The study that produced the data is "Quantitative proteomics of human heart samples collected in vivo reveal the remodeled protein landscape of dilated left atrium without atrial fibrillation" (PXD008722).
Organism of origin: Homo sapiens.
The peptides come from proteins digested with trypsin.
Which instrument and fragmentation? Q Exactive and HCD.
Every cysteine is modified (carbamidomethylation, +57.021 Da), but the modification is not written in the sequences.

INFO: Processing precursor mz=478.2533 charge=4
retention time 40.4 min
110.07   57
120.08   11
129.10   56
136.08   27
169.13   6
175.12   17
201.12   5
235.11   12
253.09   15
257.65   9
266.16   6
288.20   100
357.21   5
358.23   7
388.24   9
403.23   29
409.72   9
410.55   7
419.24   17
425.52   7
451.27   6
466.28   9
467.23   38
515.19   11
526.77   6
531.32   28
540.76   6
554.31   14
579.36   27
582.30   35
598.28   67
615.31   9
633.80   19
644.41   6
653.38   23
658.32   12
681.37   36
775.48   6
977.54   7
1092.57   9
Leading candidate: RVYYVHDFDALKDIR
ID confidence: 0.99
Modified residues: none | Theoretical neutral mass: 1908.9846 Da | Mass error: -0.3 ppm | Cleavages seen: 12 of 14 | From protein: Collagen alpha-6(VI) chain (COL6A6, A6NMZ7) | Position in protein: 589-603 | Residues whose order the peaks leave open: R1-Y3
Matched peaks:
110.07   57 <immonium H>
120.08   11 <b2-NH3²⁺>
129.10   56 <n/a>
136.08   27 <immonium Y>
169.13   6 <n/a>
175.12   17 <y1>
201.12   5 <n/a>
235.11   12 <n/a>
253.09   15 <internal HD>
257.65   9 <y4-NH3²⁺>
266.16   6 <y4²⁺>
288.20   100 <y2>
357.21   5 <internal LKD>
358.23   7 <y6²⁺>
388.24   9 <n/a>
403.23   29 <y3>
409.72   9 <b6²⁺>
410.55   7 <y10³⁺>
419.24   17 <b3>
425.52   7 <n/a>
451.27   6 <n/a>
466.28   9 <n/a>
467.23   38 <b7²⁺>
515.19   11 <internal HDFD>
526.77   6 <n/a>
531.32   28 <y4>
540.76   6 <b8²⁺>
554.31   14 <a4>
579.36   27 <n/a>
582.30   35 <b4>
598.28   67 <b9²⁺>
615.31   9 <y10²⁺>
633.80   19 <b10²⁺>
644.41   6 <y5>
653.38   23 <a5>
658.32   12 <n/a>
681.37   36 <b5>
775.48   6 <n/a>
977.54   7 <y8>
1092.57   9 <y9>